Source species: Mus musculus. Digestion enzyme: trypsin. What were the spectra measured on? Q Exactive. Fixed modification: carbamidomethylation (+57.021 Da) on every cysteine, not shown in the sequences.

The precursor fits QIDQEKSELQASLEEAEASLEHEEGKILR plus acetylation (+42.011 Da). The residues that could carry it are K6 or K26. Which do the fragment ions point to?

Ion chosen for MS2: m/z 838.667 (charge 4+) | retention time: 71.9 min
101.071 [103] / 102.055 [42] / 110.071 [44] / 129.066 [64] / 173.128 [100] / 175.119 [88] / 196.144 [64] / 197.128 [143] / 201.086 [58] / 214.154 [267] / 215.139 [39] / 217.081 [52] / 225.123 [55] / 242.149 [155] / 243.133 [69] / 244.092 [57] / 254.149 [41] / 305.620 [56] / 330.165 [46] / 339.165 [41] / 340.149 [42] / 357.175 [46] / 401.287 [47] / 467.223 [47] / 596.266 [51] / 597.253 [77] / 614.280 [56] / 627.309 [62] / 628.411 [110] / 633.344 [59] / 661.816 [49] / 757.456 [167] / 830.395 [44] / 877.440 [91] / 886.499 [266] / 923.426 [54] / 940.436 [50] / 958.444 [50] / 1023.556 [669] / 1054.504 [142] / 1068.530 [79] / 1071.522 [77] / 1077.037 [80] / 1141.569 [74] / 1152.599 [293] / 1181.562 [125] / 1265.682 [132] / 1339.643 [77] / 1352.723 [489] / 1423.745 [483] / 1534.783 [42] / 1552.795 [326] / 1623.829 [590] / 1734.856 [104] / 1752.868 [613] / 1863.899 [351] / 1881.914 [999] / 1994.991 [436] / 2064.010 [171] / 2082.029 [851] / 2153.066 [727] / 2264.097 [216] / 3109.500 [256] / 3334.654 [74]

The location is K26: QIDQEKSELQASLEEAEASLEHEEGK(ac)ILR. The signal assigned to y16+ at 1881.914, y18+ at 2082.029 and y19+ at 2153.066 is compatible with K26 and not with K6.

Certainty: very strong
Peak assignments: a1+ 101.071 | immonium E 102.055 | immonium H 110.071 | y1+ 175.119 | internal EA 201.086 | a2+ 214.154 | internal EL-CO 215.139 | internal SE 217.081 | b2-NH3+ 225.123 | b2+ 242.149 | internal EL 243.133 | internal DQ 244.092 | internal SEL 330.165 | b3-H2O+ 339.165 | b3-NH3+ 340.149 | b3+ 357.175 | y3+ 401.287 | b4-H2O+ 467.223 | b5-H2O+ 596.266 | b5-NH3+ 597.253 | b5+ 614.280 | b11-NH3++ 627.309 | y5+ 628.411 | y10++ 633.344 | y6+ 757.456 | y7+ 886.499 | b8-H2O+ 940.436 | b8+ 958.444 | y8+ 1023.556 | b9-NH3+ 1054.504 | y19-NH3++ 1068.530 | b9+ 1071.522 | y19++ 1077.037 | y9+ 1152.599 | y10+ 1265.682 | b12-H2O+ 1339.643 | y11+ 1352.723 | y12+ 1423.745 | y13-H2O+ 1534.783 | y13+ 1552.795 | y14+ 1623.829 | y15-H2O+ 1734.856 | y15+ 1752.868 | y16-H2O+ 1863.899 | y16+ 1881.914 | y17+ 1994.991 | y18-H2O+ 2064.010 | y18+ 2082.029 | y19+ 2153.066 | y20-NH3+ 2264.097